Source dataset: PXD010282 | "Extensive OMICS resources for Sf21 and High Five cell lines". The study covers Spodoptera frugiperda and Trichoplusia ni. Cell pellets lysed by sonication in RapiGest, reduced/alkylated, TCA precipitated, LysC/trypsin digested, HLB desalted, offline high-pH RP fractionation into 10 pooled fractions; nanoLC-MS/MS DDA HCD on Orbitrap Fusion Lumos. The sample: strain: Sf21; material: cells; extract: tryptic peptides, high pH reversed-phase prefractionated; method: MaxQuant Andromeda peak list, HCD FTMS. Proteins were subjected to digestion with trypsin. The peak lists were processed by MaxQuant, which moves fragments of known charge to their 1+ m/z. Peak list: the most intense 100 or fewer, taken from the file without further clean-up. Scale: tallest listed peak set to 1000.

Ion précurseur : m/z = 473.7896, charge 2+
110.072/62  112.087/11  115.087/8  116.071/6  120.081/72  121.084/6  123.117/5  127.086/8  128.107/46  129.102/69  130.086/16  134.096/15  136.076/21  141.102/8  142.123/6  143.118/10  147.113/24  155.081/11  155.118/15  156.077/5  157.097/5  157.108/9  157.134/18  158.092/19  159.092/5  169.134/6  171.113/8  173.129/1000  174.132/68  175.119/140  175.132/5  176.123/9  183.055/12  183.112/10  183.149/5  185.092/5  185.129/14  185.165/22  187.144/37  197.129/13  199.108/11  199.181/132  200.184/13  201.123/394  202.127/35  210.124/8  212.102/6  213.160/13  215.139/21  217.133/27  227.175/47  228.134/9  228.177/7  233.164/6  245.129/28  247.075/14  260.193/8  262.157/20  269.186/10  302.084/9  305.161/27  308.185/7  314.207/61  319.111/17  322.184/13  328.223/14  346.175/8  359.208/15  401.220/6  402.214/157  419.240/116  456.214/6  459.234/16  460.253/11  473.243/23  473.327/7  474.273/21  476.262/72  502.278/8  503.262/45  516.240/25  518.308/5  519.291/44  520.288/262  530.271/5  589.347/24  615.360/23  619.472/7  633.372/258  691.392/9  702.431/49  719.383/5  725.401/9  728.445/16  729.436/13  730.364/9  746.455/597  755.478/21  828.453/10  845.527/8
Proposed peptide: TVLITPFR, very high
Modified residues: none; Share of listed intensity explained: 81%; Order not shown by the fragments: none
Fragment annotation: {"112.087": "imm R-NH3", "120.081": "imm F", "121.084": "imm F+i", "157.108": "y1-H2O", "158.092": "y1-NH3", "171.113": "internal TP-CO", "173.129": "a2", "174.132": "a2+i", "175.119": "y1", "176.123": "y1+i", "183.112": "b2-H2O", "185.165": "internal VL-CO", "187.144": "internal IT-CO", "197.129": "internal IT-H2O", "199.108": "internal TP", "199.181": "internal LI-CO", "200.184": "internal LI-CO+i", "201.123": "b2", "202.127": "b2+i", "213.160": "internal VL", "215.139": "internal IT", "217.133": "internal PF-CO", "227.175": "internal LI", "228.177": "internal LI+i", "245.129": "internal PF", "305.161": "y2-NH3", "308.185": "y5-H2O²⁺", "314.207": "b3", "322.184": "y2", "328.223": "internal LIT", "346.175": "internal TPF", "402.214": "y3-NH3", "419.240": "y3", "502.278": "y4-H2O", "503.262": "y4-NH3", "520.288": "y4", "615.360": "y5-H2O", "633.372": "y5", "728.445": "y6-H2O", "729.436": "y6-NH3", "746.455": "y6", "845.527": "y7"}